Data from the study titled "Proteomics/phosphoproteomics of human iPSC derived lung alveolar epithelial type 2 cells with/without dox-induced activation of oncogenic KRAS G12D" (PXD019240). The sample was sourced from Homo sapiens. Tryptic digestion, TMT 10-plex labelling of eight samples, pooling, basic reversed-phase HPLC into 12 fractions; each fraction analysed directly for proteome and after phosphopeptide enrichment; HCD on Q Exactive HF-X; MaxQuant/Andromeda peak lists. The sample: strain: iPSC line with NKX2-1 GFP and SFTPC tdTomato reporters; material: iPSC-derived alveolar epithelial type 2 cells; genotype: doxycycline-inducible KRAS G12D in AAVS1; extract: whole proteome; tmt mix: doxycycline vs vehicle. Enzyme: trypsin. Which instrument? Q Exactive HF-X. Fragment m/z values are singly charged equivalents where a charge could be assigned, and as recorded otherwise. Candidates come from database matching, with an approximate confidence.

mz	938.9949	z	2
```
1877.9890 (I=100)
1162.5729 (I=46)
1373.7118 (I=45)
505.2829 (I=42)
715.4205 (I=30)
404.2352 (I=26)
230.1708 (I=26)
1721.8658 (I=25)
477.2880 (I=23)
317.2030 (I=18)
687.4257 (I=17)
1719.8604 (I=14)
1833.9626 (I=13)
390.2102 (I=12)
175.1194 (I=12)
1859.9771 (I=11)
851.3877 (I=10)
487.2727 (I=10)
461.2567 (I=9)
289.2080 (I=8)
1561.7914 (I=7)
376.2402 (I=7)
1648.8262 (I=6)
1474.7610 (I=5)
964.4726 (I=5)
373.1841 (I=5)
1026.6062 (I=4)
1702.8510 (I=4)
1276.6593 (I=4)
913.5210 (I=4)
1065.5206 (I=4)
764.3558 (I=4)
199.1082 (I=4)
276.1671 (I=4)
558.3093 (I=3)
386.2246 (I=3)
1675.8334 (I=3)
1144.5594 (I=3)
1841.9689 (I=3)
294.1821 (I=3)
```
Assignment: [TMT6plex]-SSTPLPTISSSAENTR
Probability: 0.99
Elemental formula: C75[13C]4H134N21[15N]O30 | Calculated monoisotopic mass: 1875.9741 Da | Bond coverage: 11 of 15 | Protein match: Lamina-associated polypeptide 2, isoform alpha (TMPO, P42166) | Residues: 158-173 | Taxon: Homo sapiens | Order taken from the database: P4-L5, S10-E13
Fragment annotation:
175.12,y1
276.17,y2
390.21,y3
764.36,y7
851.39,y8
964.47,y9
1065.52,y10
1162.57,y11
317.20,b1
404.24,b2
505.28,b3
715.42,b5
913.52,b7
1026.61,b8
373.18,y3-NH3
1144.56,y11-H2O
386.22,b2-H2O
487.27,b3-H2O
289.21,a1
376.24,a2
477.29,a3
687.43,a5
199.11,int. TP
230.17,whole tag